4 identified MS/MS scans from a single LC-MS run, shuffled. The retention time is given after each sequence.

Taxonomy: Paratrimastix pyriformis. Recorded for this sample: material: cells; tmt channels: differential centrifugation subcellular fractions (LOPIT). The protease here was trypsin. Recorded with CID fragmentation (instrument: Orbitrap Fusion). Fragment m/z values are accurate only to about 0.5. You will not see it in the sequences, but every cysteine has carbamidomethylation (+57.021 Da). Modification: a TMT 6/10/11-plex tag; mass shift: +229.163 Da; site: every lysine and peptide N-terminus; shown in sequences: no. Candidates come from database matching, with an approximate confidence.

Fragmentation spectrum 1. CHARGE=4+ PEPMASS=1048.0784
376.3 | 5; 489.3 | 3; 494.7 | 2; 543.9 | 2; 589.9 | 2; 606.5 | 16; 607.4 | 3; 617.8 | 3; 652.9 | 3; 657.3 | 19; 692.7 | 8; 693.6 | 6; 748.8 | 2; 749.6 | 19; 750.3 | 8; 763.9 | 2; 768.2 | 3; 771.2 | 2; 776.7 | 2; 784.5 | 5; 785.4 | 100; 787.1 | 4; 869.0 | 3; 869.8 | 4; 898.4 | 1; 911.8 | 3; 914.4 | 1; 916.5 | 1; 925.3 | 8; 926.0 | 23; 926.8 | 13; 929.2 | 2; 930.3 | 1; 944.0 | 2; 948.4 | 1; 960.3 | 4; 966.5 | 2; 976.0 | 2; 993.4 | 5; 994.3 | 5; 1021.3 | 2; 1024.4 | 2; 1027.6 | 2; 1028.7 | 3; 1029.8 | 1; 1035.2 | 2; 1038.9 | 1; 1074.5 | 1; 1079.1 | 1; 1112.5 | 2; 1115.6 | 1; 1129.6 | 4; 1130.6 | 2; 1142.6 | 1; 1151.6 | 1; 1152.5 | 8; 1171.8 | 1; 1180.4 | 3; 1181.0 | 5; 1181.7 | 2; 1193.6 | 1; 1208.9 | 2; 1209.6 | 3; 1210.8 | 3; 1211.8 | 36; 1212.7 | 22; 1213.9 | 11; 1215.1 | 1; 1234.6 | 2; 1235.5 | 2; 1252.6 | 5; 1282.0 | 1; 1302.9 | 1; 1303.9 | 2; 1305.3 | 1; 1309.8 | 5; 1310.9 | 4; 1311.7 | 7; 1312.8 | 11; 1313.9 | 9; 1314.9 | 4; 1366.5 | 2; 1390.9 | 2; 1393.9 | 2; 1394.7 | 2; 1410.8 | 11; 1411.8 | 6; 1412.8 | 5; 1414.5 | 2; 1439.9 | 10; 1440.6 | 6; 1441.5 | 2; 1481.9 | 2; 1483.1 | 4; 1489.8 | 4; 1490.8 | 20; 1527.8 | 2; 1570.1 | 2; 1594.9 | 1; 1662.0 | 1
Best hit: KLSEAVLNALAPALPELLGGSCDVTPSTCNYLK
Conf.: firm
Explained peaks: [(785.4, "b11++"), (1211.8, "y8+"), (926.0, "b14++"), (1212.7, "y8+ isotope"), (749.6, "b10++ or y4-NH3+"), (606.5, "y8++"), (1312.8, "y9+"), (1252.6, "b21++"), (376.3, "y1+"), (1489.8, "b25++"), (1180.4, "b19++"), (489.3, "y2+"), (1208.9, "b20++")]
tR = 170.9 min

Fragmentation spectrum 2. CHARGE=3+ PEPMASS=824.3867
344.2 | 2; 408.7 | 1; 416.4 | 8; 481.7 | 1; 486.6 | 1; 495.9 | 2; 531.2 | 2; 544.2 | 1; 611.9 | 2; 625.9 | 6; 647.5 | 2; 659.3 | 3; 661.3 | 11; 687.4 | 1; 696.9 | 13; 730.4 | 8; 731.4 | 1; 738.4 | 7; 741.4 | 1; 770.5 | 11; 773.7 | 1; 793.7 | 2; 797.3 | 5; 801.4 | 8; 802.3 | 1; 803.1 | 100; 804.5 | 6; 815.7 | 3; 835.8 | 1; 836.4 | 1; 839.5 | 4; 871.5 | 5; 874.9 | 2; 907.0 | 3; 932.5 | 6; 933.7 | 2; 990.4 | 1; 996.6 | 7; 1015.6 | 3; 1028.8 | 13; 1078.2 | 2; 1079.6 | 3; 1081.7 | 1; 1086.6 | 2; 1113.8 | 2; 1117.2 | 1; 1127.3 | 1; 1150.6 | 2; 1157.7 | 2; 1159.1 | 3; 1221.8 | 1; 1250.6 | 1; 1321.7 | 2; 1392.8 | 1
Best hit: ADRDESSPYAAM(ox)MAAQDVAAR
Conf.: good
Explained peaks: [(1028.8, "y19++ or b17++"), (696.9, "b11++"), (770.5, "b12++"), (661.3, "b10++"), (801.4, "y8+"), (730.4, "y7+"), (932.5, "y9+"), (625.9, "b9++"), (871.5, "b14++"), (659.3, "y6+"), (907.0, "b15++"), (1079.6, "y10+"), (933.7, "y9+ isotope"), (802.3, "y8+ isotope"), (731.4, "y7+ isotope")]
tR = 74.1 min

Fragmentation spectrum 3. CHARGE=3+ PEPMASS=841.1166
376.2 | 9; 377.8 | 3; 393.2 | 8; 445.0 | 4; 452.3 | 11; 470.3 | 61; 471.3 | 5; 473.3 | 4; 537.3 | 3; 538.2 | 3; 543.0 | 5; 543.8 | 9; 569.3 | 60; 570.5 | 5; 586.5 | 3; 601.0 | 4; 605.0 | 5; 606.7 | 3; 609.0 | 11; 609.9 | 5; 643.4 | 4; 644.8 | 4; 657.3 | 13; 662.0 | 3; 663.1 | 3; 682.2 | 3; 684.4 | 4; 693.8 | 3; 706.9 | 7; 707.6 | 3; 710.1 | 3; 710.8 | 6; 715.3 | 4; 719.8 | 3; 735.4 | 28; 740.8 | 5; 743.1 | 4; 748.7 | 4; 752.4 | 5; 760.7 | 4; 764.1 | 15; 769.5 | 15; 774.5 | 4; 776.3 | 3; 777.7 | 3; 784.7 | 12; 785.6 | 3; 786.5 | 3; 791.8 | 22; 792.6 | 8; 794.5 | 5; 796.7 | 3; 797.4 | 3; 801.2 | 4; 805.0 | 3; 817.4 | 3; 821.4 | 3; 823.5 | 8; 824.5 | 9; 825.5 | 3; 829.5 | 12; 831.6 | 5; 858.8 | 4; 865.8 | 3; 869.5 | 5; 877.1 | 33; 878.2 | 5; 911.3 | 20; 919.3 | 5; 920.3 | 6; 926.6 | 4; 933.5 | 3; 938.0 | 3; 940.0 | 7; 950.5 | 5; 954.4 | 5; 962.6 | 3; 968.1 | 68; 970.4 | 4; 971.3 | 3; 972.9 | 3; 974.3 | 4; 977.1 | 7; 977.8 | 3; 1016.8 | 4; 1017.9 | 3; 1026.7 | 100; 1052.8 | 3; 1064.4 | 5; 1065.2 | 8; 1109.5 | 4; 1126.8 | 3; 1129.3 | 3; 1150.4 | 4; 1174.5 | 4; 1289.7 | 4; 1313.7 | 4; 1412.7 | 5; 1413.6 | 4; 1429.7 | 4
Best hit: YPGYM(ox)NNDLVGLVASLVPTPR
Conf.: firm
Explained peaks: [(1026.7, "b17++"), (968.1, "b16-H2O++"), (470.3, "y4+"), (569.3, "y5+"), (877.1, "b14++"), (735.4, "b11++"), (791.8, "b12++"), (769.5, "y7+"), (657.3, "b9++"), (829.5, "a5+"), (452.3, "y4-H2O+"), (1065.2, "y20++"), (823.5, "y8-NH3+"), (393.2, "b1+"), (570.5, "y5+ isotope"), (1412.7, "b10+"), (605.0, "y12++"), (471.3, "y4+ isotope"), (1413.6, "b10+ isotope"), (1313.7, "b9+"), (1052.8, "y10+")]
tR = 169.9 min

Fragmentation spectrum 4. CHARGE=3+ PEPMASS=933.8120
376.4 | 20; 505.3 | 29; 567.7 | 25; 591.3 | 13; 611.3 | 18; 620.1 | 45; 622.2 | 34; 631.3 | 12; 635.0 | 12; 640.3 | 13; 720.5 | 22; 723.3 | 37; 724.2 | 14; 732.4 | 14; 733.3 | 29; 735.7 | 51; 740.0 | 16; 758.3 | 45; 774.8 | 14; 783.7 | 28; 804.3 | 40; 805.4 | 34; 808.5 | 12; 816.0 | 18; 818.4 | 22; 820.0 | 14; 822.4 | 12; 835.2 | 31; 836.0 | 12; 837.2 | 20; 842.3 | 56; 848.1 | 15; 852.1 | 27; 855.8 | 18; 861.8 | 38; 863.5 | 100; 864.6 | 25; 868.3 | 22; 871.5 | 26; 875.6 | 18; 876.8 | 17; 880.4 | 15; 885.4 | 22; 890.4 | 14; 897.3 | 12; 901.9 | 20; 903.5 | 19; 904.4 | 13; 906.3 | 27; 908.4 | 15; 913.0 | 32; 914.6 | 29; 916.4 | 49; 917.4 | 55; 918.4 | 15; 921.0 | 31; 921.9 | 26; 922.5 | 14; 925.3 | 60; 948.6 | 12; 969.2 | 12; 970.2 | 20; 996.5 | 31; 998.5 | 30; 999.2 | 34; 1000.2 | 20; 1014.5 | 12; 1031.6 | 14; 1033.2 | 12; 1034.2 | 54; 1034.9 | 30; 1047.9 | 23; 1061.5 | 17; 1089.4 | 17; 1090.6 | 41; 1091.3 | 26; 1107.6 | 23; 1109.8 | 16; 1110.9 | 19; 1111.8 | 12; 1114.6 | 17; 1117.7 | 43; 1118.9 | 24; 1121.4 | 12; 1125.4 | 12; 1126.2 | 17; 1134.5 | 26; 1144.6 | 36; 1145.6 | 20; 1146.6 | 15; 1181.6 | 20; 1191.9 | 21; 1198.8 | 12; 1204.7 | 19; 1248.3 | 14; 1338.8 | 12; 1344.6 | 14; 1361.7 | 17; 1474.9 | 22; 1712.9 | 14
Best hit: YTQIQAPCFTSGVSLLAIDSENR
Conf.: firm
Explained peaks: [(863.5, "b5+"), (842.3, "b13++"), (917.4, "y8+"), (1034.2, "b17++"), (916.4, "b6-H2O+"), (620.1, "y5+"), (1117.7, "y10+"), (1090.6, "b18++"), (804.3, "y7+"), (622.2, "b3+"), (998.5, "b16++"), (733.3, "y6+"), (505.3, "y4+"), (864.6, "b5+ isotope"), (1118.9, "y10+ isotope"), (885.4, "b14++ or y16++"), (1191.9, "b20++"), (1089.4, "y20++"), (918.4, "y8+ isotope"), (1031.6, "b7+"), (969.2, "y18++"), (1033.2, "y19++"), (1014.5, "b7-NH3+"), (1338.8, "b9+")]
tR = 143.2 min